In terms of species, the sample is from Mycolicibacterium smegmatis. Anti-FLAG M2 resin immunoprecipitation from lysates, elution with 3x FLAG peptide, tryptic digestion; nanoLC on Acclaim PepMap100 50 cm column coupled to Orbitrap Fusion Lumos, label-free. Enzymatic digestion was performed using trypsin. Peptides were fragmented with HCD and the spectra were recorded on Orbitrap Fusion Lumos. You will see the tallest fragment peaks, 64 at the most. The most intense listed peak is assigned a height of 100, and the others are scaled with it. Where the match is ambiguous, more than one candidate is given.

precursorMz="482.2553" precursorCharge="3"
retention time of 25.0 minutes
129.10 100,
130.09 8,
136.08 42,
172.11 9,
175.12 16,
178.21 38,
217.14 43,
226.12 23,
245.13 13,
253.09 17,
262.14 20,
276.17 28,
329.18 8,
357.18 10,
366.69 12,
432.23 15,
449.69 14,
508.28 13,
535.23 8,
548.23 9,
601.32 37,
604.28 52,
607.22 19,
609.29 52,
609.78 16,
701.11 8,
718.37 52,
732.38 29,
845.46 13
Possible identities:
  DKADAVLKGDAWR: 0.99
Modified residues: none
Molecular formula: C63H101N19O20
Share of listed intensity explained: 31%
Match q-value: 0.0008
Protein: Periplasmic binding protein (MSMEG_1039, A0QR99)
Observed mass: 1443.744 Da
Stretches of unproven order: D1-K2, A3-D4, A5-V6, G9-D10, A11-W12
Matched peaks:
129.10 100 "none",
130.09 8 "none",
136.08 42 "none",
172.11 9 "none",
175.12 16 "y1",
178.21 38 "none",
217.14 43 "none",
226.12 23 "b2-H2O",
245.13 13 "none",
253.09 17 "none",
262.14 20 "none",
276.17 28 "none",
329.18 8 "none",
357.18 10 "internal ADAV",
366.69 12 "y6++",
432.23 15 "y3",
449.69 14 "none",
508.28 13 "y9++",
535.23 8 "none",
548.23 9 "none",
601.32 37 "y11++",
604.28 52 "y5",
607.22 19 "none",
609.29 52 "none",
609.78 16 "none",
701.11 8 "none",
718.37 52 "none",
732.38 29 "y6",
845.46 13 "y7"